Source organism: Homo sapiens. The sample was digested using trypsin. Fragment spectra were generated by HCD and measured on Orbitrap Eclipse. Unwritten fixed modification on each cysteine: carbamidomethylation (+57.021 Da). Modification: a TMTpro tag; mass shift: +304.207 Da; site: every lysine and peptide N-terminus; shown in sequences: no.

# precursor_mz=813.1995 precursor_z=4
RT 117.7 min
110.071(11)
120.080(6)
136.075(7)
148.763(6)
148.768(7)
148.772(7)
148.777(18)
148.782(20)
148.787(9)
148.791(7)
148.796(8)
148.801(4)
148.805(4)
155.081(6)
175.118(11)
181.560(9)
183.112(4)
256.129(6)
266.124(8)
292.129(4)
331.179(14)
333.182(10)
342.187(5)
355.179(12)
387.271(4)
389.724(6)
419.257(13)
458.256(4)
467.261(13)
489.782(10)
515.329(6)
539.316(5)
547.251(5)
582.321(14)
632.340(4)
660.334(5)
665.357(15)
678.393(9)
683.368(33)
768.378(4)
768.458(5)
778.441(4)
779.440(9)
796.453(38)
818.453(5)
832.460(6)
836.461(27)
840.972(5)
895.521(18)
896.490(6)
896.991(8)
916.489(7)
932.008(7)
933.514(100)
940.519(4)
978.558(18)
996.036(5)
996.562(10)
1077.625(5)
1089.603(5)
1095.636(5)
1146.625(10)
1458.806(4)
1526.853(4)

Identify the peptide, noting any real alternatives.
NYTLVTVFGNLHQAQLGGVPGTYQLVR, 99%

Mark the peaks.
110.071 is immonium H, 120.080 is immonium F, 136.075 is immonium Y, 155.081 is internal PG, 175.118 is y1, 256.129 is internal PGT, 266.124 is internal HQ, 292.129 is internal YQ, 387.271 is y3, 419.257 is b1, 458.256 is y8-H2O++, 467.261 is y8++, 515.329 is y4, 547.251 is internal PGTYQ, 582.321 is b2, 660.334 is internal PGTYQL, 665.357 is b3-H2O, 678.393 is y5, 683.368 is b3, 768.458 is a4, 778.441 is b4-H2O, 779.440 is y6, 796.453 is b4, 818.453 is y7-H2O, 832.460 is b12++, 836.461 is y7, 895.521 is b5, 896.490 is b13++, 896.991 is b13++ isotope, 916.489 is y8-NH3, 932.008 is b14++, 933.514 is y8, 978.558 is b6-H2O, 996.036 is b15++, 996.562 is b6, 1077.625 is b7-H2O, 1089.603 is y10, 1095.636 is b7, 1146.625 is y11, 1458.806 is y14, 1526.853 is b11

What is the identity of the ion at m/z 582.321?
Assignment for m/z 582.321: b2, i.e. the first 2 residues (NY), charge 1+.

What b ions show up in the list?
b1, b2, b3, b4, b5, b6, b7, b11, b12, b13, b14 and b15.

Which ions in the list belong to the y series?
y1, y3, y4, y5, y6, y7, y8, y10, y11 and y14.

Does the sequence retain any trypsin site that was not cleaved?
No site was missed.